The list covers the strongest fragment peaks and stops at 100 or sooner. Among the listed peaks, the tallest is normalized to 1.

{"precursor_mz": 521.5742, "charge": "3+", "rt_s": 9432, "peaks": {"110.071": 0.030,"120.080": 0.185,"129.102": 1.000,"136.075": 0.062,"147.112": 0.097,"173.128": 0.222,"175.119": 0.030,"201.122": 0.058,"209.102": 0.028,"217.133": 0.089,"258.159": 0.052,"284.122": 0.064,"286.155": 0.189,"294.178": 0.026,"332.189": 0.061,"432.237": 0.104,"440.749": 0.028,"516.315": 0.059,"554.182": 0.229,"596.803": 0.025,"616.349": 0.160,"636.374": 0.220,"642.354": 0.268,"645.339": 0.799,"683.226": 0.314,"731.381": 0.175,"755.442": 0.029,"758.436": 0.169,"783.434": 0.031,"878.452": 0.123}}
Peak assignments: 110.07 is immonium H | 120.08 is immonium F | 129.10 is y1-H2O+ | 147.11 is y1+ | 209.10 is b2+ | 294.18 is y2+ | 432.24 is y8-NH3++ | 440.75 is y8++ | 554.18 is b5+ | 636.37 is y6+ | 683.23 is b6+ | 783.43 is y7+
Interpretation: HADDDEPFSALAFK (very strong, 99%)
PTMs: none
Elemental formula: C70H99N17O24
Calculated mass: 1561.7049 Da
Bond coverage: 7 of 13
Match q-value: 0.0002
Taxon: Pseudomonas putida
Order not shown by the fragments: H1-A2, S9-A12

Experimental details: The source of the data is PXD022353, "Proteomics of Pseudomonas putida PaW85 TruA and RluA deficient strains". Source organism: Pseudomonas putida KT2440. The sample: strain: PaW85 (KT2440 isogenic); material: whole cells; genotype: rluA deletion; medium: M9 glucose + casamino acids; time: mid-log phase. Peptides were generated by digestion with trypsin. Instrument of acquisition: LTQ Orbitrap XL.